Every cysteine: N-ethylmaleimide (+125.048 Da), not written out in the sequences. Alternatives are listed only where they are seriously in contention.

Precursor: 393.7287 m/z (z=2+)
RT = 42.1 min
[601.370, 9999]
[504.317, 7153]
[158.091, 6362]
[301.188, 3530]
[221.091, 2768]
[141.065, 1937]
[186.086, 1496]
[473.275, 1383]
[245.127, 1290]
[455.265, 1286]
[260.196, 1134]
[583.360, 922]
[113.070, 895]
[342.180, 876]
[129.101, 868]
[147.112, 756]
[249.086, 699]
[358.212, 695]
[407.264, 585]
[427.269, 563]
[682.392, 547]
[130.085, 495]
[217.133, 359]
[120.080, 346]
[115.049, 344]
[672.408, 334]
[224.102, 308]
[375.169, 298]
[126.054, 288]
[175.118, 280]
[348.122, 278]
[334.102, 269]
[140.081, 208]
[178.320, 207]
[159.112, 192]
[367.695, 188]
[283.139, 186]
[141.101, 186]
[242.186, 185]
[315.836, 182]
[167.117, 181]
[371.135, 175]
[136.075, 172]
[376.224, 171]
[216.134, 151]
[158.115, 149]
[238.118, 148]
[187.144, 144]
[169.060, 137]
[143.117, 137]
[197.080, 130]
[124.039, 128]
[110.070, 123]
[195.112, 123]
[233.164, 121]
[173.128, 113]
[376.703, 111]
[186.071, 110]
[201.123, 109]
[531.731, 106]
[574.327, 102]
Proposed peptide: NAPPFLK [near certain, 99%]
Formula: C38H59N9O9 | Calculated monoisotopic mass: 785.4436 Da | Mass error: -0.9 ppm | Intensity explained: 71% | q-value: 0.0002 | Measured neutral mass: 785.443 Da | Residues the ladder does not order: none
Annotation: 120.080 = immonium F | 129.101 = y1-H2O | 130.085 = y1-NH3 | 147.112 = y1 | 158.091 = a2 | 167.117 = PP-CO internal | 169.060 = b2-NH3 | 186.086 = b2 | 195.112 = PP internal | 217.133 = PF-CO internal | 242.186 = y2-H2O | 245.127 = PF internal | 260.196 = y2 | 283.139 = b3 | 301.188 = y5++ | 342.180 = PPF internal | 358.212 = PFL internal | 407.264 = y3 | 455.265 = PPFL internal | 504.317 = y4 | 601.370 = y5 | 672.408 = y6

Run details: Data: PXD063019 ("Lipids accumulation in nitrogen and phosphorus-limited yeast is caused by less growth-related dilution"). Organisms in this study: Yarrowia lipolytica and Rhodotorula toruloides. The protease used was trypsin. Fragmented using HCD.